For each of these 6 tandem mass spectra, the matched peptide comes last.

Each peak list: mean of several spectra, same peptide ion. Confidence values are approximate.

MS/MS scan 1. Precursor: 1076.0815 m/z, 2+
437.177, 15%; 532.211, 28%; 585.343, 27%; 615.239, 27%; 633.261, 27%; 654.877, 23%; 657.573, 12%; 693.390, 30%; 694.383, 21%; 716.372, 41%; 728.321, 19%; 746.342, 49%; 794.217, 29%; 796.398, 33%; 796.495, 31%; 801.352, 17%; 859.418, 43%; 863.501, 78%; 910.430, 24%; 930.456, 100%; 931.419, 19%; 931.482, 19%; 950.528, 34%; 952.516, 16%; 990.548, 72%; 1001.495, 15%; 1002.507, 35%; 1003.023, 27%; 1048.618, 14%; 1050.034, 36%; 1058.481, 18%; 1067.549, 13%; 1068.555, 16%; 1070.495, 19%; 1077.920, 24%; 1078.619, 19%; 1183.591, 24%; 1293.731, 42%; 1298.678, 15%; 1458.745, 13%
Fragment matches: b9 at 930.456, y8 at 863.501, b7 at 746.342, b8 at 859.418, y9 at 950.528, y6 at 693.390, b5 at 532.211, b6 at 633.261, b6-H2O at 615.239, b20++ at 1003.023, b12-H2O at 1183.591, y14-H2O++ at 694.383, b7-H2O at 728.321, b11-H2O at 1070.495, b10 at 1001.495, prec-NH3++ at 1067.549, b15 at 1458.745
Ranked matches:
1. SYHGSTLIAASLSGLPALHQK - 99%
Formula: C96H155N27O29 | Residues whose order the peaks leave open: S1-S5, S11-L12, G14-L15, P16-Q20

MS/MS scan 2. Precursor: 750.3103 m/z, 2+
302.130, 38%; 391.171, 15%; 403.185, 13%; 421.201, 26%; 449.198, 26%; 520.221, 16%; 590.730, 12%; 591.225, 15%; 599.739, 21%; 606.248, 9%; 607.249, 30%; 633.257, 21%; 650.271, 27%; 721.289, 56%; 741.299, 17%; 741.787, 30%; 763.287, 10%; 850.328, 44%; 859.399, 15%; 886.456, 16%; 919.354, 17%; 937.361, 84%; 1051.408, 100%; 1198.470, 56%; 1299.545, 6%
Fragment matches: y9 at 1051.408, y8 at 937.361, y6 at 721.289, y10 at 1198.470, y7 at 850.328, b3 at 302.130, prec-NH3++ at 741.787, y5 at 607.249, b6 at 650.271, b4 at 449.198, a4 at 421.201, y10++ at 599.739, prec-H2O++ at 741.299, y8-H2O at 919.354, y4 at 520.221, y3 at 391.171, y10-NH3++ at 591.225, y10-H2O++ at 590.730
Ranked matches:
1. SDVFNSENSEEDK - 99%
Formula: C60H90N16O29 | Residues whose order the peaks leave open: S1-V3, E11-K13

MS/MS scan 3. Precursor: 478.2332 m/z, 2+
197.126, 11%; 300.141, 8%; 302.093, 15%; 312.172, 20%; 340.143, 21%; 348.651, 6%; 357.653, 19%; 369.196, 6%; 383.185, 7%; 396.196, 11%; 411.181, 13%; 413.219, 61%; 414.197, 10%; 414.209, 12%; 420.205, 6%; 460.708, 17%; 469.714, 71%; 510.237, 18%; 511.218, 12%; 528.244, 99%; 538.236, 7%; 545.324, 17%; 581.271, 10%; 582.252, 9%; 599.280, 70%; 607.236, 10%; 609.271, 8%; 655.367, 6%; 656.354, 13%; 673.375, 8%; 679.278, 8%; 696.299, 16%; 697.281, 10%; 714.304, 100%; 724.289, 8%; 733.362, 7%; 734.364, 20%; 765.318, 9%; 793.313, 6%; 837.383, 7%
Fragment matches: y6 at 714.304, y4 at 528.244, prec-NH3++ at 469.714, y5 at 599.280, y3 at 413.219, b3-NH3 at 340.143, y2 at 312.172, y6++ at 357.653, y4-H2O at 510.237, y6-H2O at 696.299, int. DAD at 302.093, b4-NH3 at 411.181, y4-NH3 at 511.218, y3-NH3 at 396.196, y7++ at 414.197, y5-H2O at 581.271, y6-NH3 at 697.281, y5-NH3 at 582.252, y5++ at 300.141, y6-H2O++ at 348.651
Ranked matches:
1. QLDADTHR - 99%
Formula: C38H62N14O15 | Residues whose order the peaks leave open: H7-R8

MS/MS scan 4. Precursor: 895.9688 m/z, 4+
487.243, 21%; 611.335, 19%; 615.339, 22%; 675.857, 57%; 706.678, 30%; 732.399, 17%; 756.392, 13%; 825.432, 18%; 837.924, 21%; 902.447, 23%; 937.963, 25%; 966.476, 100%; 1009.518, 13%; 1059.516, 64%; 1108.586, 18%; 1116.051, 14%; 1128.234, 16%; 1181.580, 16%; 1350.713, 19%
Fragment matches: y17++ at 966.476, y18++ at 1059.516, b13++ at 675.857, y18+++ at 706.678, y16++ at 937.963, y15++ at 902.447, y5 at 615.339, y14++ at 837.924, y4 at 487.243, b13 at 1350.713, b12++ at 611.335, b11 at 1108.586, b15++ at 825.432, b14++ at 732.399, y19++ at 1116.051, b10 at 1009.518, y13++ at 756.392
Ranked matches:
1. SIVVGDHTLSVLEIWGAEYQEQDALLVKPENK - 90%
Formula: C161H254N40O52 | Residues whose order the peaks leave open: S1-S10, Q20-V27, P29-K32

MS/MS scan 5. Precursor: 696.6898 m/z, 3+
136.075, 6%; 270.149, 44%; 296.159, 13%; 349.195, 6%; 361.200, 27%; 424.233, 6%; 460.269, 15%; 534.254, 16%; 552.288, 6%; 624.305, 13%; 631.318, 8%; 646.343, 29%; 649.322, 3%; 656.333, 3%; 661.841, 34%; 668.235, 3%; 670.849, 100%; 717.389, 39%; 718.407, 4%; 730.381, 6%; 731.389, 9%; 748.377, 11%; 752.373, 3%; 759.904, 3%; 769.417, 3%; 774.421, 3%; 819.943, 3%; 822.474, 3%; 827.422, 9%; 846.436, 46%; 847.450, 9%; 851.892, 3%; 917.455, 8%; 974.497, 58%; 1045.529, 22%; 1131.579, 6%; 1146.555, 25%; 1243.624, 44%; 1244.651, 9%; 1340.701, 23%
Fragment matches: y12++ at 670.849, y8 at 974.497, y6 at 846.436, y11 at 1243.624, b3-H2O at 270.149, y5 at 717.389, y12-H2O++ at 661.841, y4 at 646.343, y2 at 361.200, y10 at 1146.555, y12 at 1340.701, y9 at 1045.529, b5-H2O at 534.254, y3 at 460.269, int. PPT at 296.159, b7 at 748.377, y6 isotope at 847.450, b8-H2O at 827.422, y7 at 917.455, b6-H2O at 631.318, b5 at 552.288, b7-H2O at 730.381, immonium Y at 136.075, y14-H2O++ at 759.904, b6 at 649.322
Ranked matches:
1. STVYTPVPPTAGAEAWVWR - 99%
Formula: C98H142N24O27 | Residues whose order the peaks leave open: S1-T5, W18-R19

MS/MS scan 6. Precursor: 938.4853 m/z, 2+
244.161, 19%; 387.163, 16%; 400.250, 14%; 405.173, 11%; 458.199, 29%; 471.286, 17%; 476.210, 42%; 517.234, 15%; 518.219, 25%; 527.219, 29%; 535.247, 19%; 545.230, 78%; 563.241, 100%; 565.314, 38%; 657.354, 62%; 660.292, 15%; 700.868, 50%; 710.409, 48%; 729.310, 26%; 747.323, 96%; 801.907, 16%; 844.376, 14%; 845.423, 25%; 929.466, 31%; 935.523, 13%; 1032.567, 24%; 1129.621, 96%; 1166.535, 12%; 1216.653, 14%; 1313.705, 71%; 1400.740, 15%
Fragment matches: b6 at 563.241, b8 at 747.323, y12 at 1129.621, b6-H2O at 545.230, y14 at 1313.705, y14++ at 657.354, y15++ at 700.868, y8 at 710.409, b5 at 476.210, y12++ at 565.314, prec-H2O++ at 929.466, b5-H2O at 458.199, b8-H2O at 729.310, y18++ at 845.423, y11 at 1032.567, y2 at 244.161, a6 at 535.247, y5 at 471.286, b4-H2O at 387.163, y17++ at 801.907, y15 at 1400.740, b7 at 660.292, y13 at 1216.653, y4 at 400.250, b9 at 844.376, y10 at 935.523, b12 at 1166.535, b4 at 405.173
Ranked matches:
1. SVSMASPSPPPQPAAAGVPK - 99%
Formula: C82H134N22O26S | Residues whose order the peaks leave open: S1-V2, P11-Q12, P13-A15, G17-V18, P19-K20

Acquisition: The analysed material came from Zea mays. Fragmentation by CID.